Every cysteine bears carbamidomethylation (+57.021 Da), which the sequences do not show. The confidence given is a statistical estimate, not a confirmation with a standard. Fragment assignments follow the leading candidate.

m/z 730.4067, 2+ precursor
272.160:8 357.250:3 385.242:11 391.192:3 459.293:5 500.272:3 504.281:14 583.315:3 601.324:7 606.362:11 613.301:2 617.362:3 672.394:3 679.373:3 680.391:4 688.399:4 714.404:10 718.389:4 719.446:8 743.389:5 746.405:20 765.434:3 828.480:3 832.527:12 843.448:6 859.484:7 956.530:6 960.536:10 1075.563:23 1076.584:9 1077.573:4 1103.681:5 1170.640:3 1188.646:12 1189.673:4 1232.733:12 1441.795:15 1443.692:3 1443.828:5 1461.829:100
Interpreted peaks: {"b2": 272.160, "a3": 357.250, "b3": 385.242, "y3": 391.192, "b4": 500.272, "y4": 504.281, "b5-H2O": 583.315, "b5": 601.324, "y5": 617.362, "b6": 714.404, "y6": 746.405, "b7": 843.448, "y7": 859.484, "b8": 956.530, "y8": 960.536, "y9": 1075.563, "y10": 1188.646}
Match: GK(hib)IDTIEIITDR (probable)
PTMs: hydroxyisobutyrylation on K2; Calculated mass: 1458.7930 Da; Precursor error: +4.0 ppm; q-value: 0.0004; Organism: Mus musculus; Observed mass: 1458.799 Da; Cleavage: one end was not made by the enzyme

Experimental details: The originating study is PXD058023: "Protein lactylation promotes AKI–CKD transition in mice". The sample originates from Mus musculus. The protease used was trypsin. What were the spectra measured on? timsTOF Pro. Peaks come from MaxQuant's processed lists, in which most multiply charged fragments are given as 1+.